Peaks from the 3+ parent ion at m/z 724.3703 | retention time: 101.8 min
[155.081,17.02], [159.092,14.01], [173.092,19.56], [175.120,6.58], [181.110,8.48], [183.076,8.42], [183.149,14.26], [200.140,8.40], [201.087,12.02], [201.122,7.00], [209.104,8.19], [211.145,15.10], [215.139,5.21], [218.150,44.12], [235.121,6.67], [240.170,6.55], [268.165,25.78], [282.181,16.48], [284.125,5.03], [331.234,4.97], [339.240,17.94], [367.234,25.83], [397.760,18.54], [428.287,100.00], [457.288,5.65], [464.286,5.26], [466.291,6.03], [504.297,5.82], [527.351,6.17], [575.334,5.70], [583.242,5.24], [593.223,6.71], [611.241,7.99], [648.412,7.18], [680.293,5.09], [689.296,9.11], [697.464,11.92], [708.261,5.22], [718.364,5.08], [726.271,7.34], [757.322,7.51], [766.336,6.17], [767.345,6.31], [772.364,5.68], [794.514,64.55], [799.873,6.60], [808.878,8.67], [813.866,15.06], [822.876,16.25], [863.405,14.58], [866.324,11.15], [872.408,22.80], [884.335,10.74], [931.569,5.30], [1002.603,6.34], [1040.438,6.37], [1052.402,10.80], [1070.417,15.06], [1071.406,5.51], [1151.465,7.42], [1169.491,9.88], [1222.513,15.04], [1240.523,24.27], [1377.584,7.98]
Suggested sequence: EATDGHDGTWVAHPGLVPLAK (confidence 99%)
Mods: none | Intensity explained: 87% | Backbone bonds with an ion: 14 of 20 | Neutral mass: 2170.089 Da | Order not shown by the fragments: E1-A2, T3-H6, G8-T9, A20-K21
Interpreted peaks: 155.081: PG internal, 159.092: imm W, 173.092: a(2), 181.110: AH-CO internal, 183.076: b(2)-H2O, 183.149: PL-CO internal, 200.140: y(2)-H2O, 201.087: b(2), 201.122: y(2)-NH3, 209.104: AH internal, 211.145: PL internal, 218.150: y(2), 235.121: HP internal, 268.165: PGL internal, 282.181: PLA internal, 284.125: b(3)-H2O, 331.234: y(3), 367.234: PGLV internal, 397.760: y(8)^2+, 428.287: y(4), 464.286: PGLVP internal, 466.291: y(9)^2+, 527.351: y(5), 611.241: b(6), 680.293: b(13)-H2O^2+, 689.296: b(13)^2+, 697.464: y(7), 708.261: b(7)-H2O, 718.364: prec-H2O^3+, 726.271: b(7), 757.322: b(15)-H2O^2+, 766.336: b(15)^2+, 794.514: y(8), 813.866: b(16)-H2O^2+, 822.876: b(16)^2+, 863.405: b(17)-H2O^2+, 866.324: b(9)-H2O, 872.408: b(17)^2+, 884.335: b(9), 931.569: y(9), 1002.603: y(10), 1052.402: b(10)-H2O, 1070.417: b(10), 1151.465: b(11)-H2O, 1169.491: b(11), 1222.513: b(12)-H2O, 1240.523: b(12), 1377.584: b(13)

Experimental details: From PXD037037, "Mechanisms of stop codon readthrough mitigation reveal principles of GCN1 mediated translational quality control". The study's record names Caenorhabditis elegans and Homo sapiens. The protease here was trypsin. Fragmentation was carried out by HCD, with Q Exactive HF as the instrument.